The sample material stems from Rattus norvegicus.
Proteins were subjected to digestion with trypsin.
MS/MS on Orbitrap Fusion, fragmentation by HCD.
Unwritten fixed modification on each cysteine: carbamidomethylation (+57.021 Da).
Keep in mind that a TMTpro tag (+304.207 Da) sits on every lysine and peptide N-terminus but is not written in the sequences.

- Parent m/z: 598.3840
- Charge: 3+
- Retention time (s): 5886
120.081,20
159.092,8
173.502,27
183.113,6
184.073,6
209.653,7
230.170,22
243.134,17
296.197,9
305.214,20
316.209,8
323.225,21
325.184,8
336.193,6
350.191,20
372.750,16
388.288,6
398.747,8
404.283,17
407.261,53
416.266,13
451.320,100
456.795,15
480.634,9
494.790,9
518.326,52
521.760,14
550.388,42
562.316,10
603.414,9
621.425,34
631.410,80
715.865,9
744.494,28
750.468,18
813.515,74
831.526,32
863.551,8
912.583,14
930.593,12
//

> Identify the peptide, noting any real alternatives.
{"VNLLSVLEAVK": "99%"}

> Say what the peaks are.
243.13 internal-LE | 305.21 cleaved tag | 404.28 b1 | 451.32 y1 | 518.33 b2 | 550.39 y2 | 603.41 a3 | 621.43 y3 | 631.41 b3 | 744.49 b4 | 750.47 y4 | 813.52 b5-H2O | 831.53 b5 | 863.55 y5 | 912.58 b6-H2O | 930.59 b6

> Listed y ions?
y1, y2, y3, y4 and y5.

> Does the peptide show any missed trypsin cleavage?
No site was missed.

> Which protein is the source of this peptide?
Peroxiredoxin-like 2A (Prxl2a, Q6AXX6), residues 207 to 217; the same sequence is also encoded elsewhere (other genes: 1).

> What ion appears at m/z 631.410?
The ion b3 gives the peak at m/z 631.410; it corresponds to the first 3 residues (VNL), charge 1+.